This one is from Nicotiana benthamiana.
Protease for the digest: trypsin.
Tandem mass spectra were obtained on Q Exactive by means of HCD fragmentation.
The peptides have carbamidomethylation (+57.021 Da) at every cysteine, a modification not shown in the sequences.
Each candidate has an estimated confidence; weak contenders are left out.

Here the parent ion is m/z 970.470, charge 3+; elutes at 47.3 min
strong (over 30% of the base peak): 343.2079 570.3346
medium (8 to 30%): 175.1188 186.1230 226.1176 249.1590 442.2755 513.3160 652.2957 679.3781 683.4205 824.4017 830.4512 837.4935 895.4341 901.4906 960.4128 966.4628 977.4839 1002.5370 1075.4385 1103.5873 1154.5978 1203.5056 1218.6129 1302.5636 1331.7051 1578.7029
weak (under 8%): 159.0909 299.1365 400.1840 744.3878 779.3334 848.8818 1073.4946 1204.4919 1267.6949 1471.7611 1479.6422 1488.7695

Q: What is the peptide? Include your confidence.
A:
1) YIPSNTFSYYDQVLDTTAM(ox)LGAVPAR (0.99)

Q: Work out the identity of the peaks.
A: 175.1188 is y1 | 343.2079 is y3 | 442.2755 is y4 | 513.3160 is y5 | 570.3346 is y6 | 683.4205 is y7 | 830.4512 is y8 | 901.4906 is y9 | 1002.5370 is y10 | 1103.5873 is y11 | 1218.6129 is y12 | 1331.7051 is y13 | 1073.4946 is b9 | 1479.6422 is b12 | 1578.7029 is b13 | 837.4935 is y9-CH4SO | 1267.6949 is y13-CH4SO | 249.1590 is a2 | 299.1365 is internal PSN | 400.1840 is internal PSNT

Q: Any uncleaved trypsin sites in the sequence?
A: Missed cleavages: none.

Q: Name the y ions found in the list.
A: y1, y3, y4, y5, y6, y7, y8, y9, y10, y11, y12 and y13.

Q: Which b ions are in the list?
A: b9, b12 and b13.